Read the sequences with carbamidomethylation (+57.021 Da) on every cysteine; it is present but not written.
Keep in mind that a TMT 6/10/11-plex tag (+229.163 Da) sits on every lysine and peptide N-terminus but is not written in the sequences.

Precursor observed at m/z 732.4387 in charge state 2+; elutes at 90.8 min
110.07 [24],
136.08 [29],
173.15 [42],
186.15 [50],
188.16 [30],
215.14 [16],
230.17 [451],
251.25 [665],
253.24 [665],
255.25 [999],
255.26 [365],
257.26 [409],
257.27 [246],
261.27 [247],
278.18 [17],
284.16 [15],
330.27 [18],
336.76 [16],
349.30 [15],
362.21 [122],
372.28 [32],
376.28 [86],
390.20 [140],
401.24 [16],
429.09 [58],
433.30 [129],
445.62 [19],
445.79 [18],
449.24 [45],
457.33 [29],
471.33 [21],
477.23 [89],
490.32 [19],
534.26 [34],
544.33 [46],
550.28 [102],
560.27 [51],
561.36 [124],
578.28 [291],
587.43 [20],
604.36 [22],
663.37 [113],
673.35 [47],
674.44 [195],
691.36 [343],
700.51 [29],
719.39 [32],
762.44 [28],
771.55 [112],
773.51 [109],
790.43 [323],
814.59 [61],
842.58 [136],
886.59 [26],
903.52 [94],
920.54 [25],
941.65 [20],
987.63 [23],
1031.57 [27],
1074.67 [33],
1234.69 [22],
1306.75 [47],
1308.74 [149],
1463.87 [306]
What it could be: {"CSTIVLQGK": "75%", "CSTIVIQGK": "20%"}
Measured neutral mass: 1462.863 Da
Peak identities, taking the likeliest candidate: 230.17: tag ion, 691.36: b4, 790.43: b5, 1463.87: parent, 578.28: b3, 674.44: y4, 390.20: b1, 433.30: y2, 561.36: y3, 362.21: a1, 663.37: a4, 773.51: y5, 550.28: a3, 903.52: b6, 477.23: b2, 376.28: y1, 560.27: b3-H2O, 673.35: b4-H2O, 544.33: y3-NH3, 449.24: a2, 1074.67: y8, 762.44: a5, 1031.57: b7, 886.59: y6, 987.63: y7, 401.24: int. STIV

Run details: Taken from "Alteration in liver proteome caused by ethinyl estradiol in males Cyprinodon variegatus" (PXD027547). Species of origin: Cyprinodon variegatus. Sample conditions: run type: fraction series; material: liver; sex: male; TMT mix: 5 ethinyl estradiol 100 ng/L pools and 5 solvent control (DMSO) pools; time: 7 days exposure. Digestion enzyme: trypsin. Instrument used: LTQ Orbitrap Elite.